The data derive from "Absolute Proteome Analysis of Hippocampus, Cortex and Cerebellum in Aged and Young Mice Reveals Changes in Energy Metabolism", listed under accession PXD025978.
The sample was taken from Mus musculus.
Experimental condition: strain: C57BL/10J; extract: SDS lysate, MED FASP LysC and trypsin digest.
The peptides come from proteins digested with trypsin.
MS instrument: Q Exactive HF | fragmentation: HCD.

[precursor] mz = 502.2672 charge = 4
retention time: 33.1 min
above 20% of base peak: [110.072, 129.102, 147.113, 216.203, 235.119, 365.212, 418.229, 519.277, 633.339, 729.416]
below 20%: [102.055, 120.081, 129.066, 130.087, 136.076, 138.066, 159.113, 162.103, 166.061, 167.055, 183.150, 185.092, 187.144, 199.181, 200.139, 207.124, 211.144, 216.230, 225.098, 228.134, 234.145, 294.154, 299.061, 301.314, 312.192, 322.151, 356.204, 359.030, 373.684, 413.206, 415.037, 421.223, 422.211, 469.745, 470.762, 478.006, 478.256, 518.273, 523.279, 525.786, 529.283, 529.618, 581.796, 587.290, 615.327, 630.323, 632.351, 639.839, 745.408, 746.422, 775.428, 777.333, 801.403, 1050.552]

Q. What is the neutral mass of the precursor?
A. 2005.040 Da, found by subtracting 1.00728 from the m/z and multiplying the difference by 4.

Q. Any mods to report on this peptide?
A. No, none to report.

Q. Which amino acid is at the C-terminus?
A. Lysine, symbol K.

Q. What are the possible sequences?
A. {"PHSVPSHTLPSHPLTPSSK": 0.99}

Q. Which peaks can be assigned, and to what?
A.
y1: 147.11
y2: 234.15
y4: 418.23
y5: 519.28
y7: 729.42
y7++: 365.21
y10: 1050.55
y10++: 525.79
y15+++: 529.28
y18++++: 478.01
b2: 235.12
b3: 322.15
b4: 421.22
b5: 518.27
b8++: 422.21
y1-H2O: 129.10
y1-NH3: 130.09
y7-H2O++: 356.20
b6-H2O: 587.29
b8-H2O++: 413.21
b9-H2O++: 469.75
b12-H2O++: 630.32
a2: 207.12
a3: 294.15
LP-CO internal: 183.15
PS internal: 185.09
LP internal: 211.14
HS internal: 225.10
TLP internal: 312.19
PSHTLP internal: 633.34
H immonium: 110.07
y18++++ 13C: 478.26
y15+++ 13C: 529.62